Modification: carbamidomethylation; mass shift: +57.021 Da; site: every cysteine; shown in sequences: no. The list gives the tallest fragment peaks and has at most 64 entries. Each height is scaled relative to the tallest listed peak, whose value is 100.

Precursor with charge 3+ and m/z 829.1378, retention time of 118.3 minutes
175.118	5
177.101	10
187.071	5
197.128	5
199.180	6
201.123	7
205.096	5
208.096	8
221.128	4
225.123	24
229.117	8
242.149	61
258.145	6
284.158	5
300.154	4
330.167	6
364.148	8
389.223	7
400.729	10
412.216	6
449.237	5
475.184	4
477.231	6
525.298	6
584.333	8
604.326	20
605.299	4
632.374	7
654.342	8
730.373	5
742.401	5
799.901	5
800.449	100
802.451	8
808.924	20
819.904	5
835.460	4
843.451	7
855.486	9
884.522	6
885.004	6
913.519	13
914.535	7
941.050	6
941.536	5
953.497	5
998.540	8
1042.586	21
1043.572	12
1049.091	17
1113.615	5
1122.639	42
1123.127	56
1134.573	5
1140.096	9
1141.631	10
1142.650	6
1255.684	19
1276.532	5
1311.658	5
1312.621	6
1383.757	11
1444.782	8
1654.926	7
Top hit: LQFTDILGTIKNVEIPVSQLEK (99%)
Modifications: none; Chemical formula: C113H189N27O35; Monoisotopic mass: 2484.3839 Da; Precursor mass error: +3.1 ppm; Bonds covered: 13 of 21; Protein: Glutamine synthetase (BATR1942_06540, A0ABM5LWZ5); Residues: 23-44
Peak annotations: 604.33 (y5), 800.45 (y7), 400.73 (y7^2), 913.52 (y8), 1042.59 (y9), 1141.63 (y10), 1255.68 (y11), 1383.76 (y12), 1654.93 (y15), 884.52 (y16^2), 941.05 (y17^2), 1122.64 (y20^2), 242.15 (b2), 389.22 (b3), 605.30 (b5), 941.54 (b17^2), 1049.09 (b19^2), 258.15 (y2-H2O), 1113.62 (y20-H2O^2), 225.12 (b2-NH3), 197.13 (internal-PV), 201.12 (internal-DI-CO), 229.12 (internal-DI), 284.16 (internal-PVS), 330.17 (internal-TDI), 364.15 (internal-FTD), 412.22 (internal-PVSQ), 477.23 (internal-FTDI), 525.30 (internal-PVSQL), 654.34 (internal-PVSQLE)

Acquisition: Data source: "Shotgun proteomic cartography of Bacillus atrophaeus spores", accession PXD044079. Sample from Bacillus atrophaeus ATCC 9372. The sample: strain: ATCC 9372; material: spores; extract: SDS-PAGE single band, trypsin digest. The digest was prepared with trypsin. The mass spectrometer was Q Exactive HF.